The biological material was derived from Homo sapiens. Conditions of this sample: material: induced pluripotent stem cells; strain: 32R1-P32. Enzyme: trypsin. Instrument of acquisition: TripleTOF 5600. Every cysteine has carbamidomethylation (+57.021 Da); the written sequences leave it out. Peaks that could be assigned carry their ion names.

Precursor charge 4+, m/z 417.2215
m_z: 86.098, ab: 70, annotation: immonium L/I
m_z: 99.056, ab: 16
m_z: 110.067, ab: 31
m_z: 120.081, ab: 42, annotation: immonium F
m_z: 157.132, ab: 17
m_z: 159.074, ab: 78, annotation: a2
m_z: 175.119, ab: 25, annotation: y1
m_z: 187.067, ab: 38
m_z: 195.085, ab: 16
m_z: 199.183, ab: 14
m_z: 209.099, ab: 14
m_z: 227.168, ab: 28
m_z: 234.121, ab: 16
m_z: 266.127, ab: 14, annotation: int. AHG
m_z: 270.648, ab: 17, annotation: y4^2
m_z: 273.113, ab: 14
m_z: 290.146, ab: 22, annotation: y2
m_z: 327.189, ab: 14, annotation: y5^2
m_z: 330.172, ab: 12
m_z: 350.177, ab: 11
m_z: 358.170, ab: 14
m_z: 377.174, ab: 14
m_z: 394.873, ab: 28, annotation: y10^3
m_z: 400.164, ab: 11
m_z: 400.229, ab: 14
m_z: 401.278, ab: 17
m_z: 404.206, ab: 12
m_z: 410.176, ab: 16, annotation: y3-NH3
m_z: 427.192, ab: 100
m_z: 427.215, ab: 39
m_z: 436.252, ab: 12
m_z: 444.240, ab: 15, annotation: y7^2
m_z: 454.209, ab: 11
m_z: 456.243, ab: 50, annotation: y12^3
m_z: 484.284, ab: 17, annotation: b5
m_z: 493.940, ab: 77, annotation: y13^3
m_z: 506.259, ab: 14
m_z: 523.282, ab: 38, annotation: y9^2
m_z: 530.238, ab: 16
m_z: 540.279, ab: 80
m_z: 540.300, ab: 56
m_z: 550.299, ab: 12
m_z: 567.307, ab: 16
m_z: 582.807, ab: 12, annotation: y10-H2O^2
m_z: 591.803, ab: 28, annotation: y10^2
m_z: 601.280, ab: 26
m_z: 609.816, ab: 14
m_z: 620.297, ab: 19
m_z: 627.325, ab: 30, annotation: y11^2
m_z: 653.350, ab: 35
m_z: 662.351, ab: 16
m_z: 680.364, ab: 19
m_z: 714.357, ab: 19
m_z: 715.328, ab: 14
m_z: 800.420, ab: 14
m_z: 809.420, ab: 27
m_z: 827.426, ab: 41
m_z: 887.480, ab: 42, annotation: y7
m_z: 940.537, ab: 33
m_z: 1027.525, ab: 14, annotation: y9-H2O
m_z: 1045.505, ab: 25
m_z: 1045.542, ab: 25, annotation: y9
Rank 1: DALLAHGTSFLLHDR, 0.99
Error: -3.9 ppm | Intensity explained: 41% | Bonds covered: 10 of 14 | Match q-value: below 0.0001 | From protein: DNA-directed RNA polymerase I subunit RPA2 (POLR1B, Q9H9Y6) | Protein positions: 1043-1057 | Protein's organism: Homo sapiens